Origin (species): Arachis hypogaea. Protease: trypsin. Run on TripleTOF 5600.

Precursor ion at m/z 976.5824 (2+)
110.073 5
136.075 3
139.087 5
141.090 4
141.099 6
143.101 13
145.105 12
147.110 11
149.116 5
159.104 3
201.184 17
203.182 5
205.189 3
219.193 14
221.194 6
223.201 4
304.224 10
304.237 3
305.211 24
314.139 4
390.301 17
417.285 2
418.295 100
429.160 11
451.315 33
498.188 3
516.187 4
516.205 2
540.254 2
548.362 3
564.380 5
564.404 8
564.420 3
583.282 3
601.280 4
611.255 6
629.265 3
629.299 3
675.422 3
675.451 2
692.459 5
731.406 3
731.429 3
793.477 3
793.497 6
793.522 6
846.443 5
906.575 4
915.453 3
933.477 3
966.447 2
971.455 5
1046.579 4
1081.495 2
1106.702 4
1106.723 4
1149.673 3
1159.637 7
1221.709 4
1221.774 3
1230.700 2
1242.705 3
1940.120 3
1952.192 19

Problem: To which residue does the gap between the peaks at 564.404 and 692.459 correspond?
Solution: Taking the difference yields 128.055, in agreement with glutamine (Q), residue mass 128.059.

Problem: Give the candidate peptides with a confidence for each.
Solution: [iTRAQ8plex]-LPTDDSLLTQIK[iTRAQ8plex] 0.99

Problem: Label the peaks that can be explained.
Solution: y1 = 451.32, y2 = 564.40, y3 = 692.46, y4 = 793.50, y5 = 906.58, y7 = 1106.70, y8 = 1221.71, b1 = 418.30, b4 = 731.43, b5 = 846.44, b6 = 933.48, b7 = 1046.58, b8 = 1159.64, y3-NH3 = 675.42, b6-H2O = 915.45, b9-H2O = 1242.71, a1 = 390.30, internal PTDD = 429.16, internal PTDDS = 516.19, cleaved tag = 305.21

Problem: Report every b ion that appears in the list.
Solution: b1, b4, b5, b6, b7 and b8.

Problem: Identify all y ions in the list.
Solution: y1, y2, y3, y4, y5, y7 and y8.